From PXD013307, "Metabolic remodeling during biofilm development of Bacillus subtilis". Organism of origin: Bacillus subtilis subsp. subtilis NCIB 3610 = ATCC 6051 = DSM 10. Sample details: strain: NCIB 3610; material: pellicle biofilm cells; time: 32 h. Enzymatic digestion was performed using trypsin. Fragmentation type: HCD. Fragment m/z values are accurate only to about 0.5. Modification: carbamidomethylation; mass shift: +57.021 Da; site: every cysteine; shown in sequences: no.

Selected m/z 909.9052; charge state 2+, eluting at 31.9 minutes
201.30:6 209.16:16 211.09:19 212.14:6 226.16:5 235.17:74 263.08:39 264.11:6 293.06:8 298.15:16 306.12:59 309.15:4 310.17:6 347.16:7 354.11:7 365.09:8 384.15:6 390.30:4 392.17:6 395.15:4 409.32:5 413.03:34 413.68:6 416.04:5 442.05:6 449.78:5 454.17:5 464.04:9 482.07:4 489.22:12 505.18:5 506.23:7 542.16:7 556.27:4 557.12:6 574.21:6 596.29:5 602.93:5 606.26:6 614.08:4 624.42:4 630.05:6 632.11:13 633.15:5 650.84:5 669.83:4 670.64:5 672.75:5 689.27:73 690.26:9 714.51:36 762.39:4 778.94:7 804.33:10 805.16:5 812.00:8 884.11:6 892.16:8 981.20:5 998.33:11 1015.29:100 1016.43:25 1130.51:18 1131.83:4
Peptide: VYEPISDPNDGPNDMR (confidence 0.99)
PTMs: none | Chemical formula: C76H115N21O29S | Monoisotopic mass: 1817.7890 Da | Precursor error: +3.7 ppm | Explained intensity: 60% | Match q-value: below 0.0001 | Neutral mass: 1817.796 Da
Peak identities:
235.17	a2
263.08	b2
306.12	y2
392.17	b3
489.22	b4
574.21	a5
632.11	y5
633.15	y5 isotope
689.27	y6 or b6
714.51	y13 2+
778.94	y14 2+
804.33	y7 or b7
998.33	y9-NH3 or b9-NH3
1015.29	y9
1016.43	y9 isotope
1130.51	b10 or y10